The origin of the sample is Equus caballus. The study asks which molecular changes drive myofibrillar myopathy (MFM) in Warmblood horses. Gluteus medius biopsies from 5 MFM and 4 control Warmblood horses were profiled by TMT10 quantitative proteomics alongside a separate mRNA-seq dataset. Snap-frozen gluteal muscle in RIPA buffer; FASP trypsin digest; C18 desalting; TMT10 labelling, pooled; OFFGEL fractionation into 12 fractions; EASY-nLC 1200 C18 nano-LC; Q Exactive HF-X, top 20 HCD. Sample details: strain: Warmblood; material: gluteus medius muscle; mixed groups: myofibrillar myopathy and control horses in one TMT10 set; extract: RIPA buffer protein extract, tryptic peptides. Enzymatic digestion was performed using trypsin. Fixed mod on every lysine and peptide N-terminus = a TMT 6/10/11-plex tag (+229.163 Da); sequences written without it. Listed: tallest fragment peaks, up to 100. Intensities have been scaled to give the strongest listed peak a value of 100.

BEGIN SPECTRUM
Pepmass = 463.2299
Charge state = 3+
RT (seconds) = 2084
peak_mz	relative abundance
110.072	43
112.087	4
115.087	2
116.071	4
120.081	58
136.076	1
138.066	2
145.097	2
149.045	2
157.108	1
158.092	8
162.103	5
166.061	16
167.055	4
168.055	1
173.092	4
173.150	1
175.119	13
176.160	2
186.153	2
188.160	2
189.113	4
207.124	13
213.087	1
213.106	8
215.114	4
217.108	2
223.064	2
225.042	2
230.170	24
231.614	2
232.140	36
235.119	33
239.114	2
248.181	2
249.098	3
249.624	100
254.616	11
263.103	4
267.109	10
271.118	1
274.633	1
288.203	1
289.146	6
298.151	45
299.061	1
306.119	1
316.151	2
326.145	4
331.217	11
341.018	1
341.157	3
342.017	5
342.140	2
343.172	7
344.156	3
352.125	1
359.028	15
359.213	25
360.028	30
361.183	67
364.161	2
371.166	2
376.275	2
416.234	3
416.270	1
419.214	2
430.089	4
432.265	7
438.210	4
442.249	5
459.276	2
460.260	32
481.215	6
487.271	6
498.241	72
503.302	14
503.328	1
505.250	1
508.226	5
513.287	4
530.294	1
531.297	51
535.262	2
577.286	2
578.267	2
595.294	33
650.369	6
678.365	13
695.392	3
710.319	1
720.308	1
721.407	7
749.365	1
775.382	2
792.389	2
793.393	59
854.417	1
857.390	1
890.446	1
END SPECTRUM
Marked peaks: {"249.624": "y4++", "498.241": "y4", "361.183": "y3", "793.393": "b5", "120.081": "imm(F)", "531.297": "b3", "298.151": "y5++", "110.072": "imm(H)", "232.140": "y2", "595.294": "y5", "235.119": "internal PH", "460.260": "b2", "359.213": "b1", "230.170": "whole tag", "503.302": "a3", "678.365": "b4", "175.119": "y1", "207.124": "internal PH-CO", "331.217": "a1", "267.109": "internal HE", "158.092": "y1-NH3", "432.265": "a2", "343.172": "y3-H2O", "481.215": "y4-NH3", "650.369": "a4", "289.146": "y5-H2O++", "442.249": "b2-H2O", "173.092": "internal TA", "513.287": "b3-H2O", "112.087": "imm(R-NH3)", "263.103": "internal FD", "215.114": "y2-NH3", "344.156": "y3-NH3", "249.098": "internal HE-H2O", "239.114": "internal HE-CO", "578.267": "y5-NH3", "577.286": "y5-H2O", "775.382": "b5-H2O", "145.097": "internal TA-CO", "364.161": "internal PHE", "710.319": "y6", "157.108": "y1-H2O", "890.446": "b6", "213.087": "internal DP", "505.250": "b7-H2O++", "857.390": "y7"}
Top candidate: ETAFDPHEGR (almost certain, 99%)
Chemical formula: C57[13C]4H91N16[15N]O20
Monoisotopic mass: 1386.6731 Da
Precursor error: -3.8 ppm
Share of listed intensity explained: 81%
Source protein: Protein phosphatase 1 regulatory subunit 3A (PPP1R3A, A0A5F5Q4B8)
Position in protein: 801-810
Protein's organism: Equus caballus
Order taken from the database: none